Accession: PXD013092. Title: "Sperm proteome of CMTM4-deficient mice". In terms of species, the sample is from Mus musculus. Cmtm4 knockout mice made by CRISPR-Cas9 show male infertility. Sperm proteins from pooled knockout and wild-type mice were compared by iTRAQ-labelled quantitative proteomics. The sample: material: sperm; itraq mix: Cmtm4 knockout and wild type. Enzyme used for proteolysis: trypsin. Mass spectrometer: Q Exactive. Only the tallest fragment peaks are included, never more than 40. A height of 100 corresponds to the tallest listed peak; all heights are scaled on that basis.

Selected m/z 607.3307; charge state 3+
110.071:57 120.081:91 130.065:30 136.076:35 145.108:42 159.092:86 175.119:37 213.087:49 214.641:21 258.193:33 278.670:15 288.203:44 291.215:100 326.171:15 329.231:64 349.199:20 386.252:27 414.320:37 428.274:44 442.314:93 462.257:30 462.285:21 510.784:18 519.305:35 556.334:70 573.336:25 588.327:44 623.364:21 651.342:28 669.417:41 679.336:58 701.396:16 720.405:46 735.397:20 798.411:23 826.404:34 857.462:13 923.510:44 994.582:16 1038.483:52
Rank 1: [iTRAQ4plex]-GFLGC[Carbamidomethyl]FPDIIGAHK[iTRAQ4plex]
Estimated probability: 99%
Theoretical neutral mass: 1818.9694 Da; Precursor error: +0.5 ppm; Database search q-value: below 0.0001; Protein: Sorting nexin-9 (Snx9, Q91VH2); Location: 498-511; Measured neutral mass: 1818.970 Da; Order not fixed by the main ion series: G1-F2, P7-D8, G11-A12
Peaks accounted for:
ion	m/z
y1	291.215
y2	428.274
y2²⁺	214.641
y4	556.334
y4²⁺	278.670
y5	669.417
y8	994.582
y10²⁺	651.342
b2	349.199
b3	462.285
b4	519.305
b5	679.336
b6	826.404
b8	1038.483
a6	798.411
internal PD	213.087
internal PDI	326.171
imm(H)	110.071
imm(F)	120.081
intact tag	145.108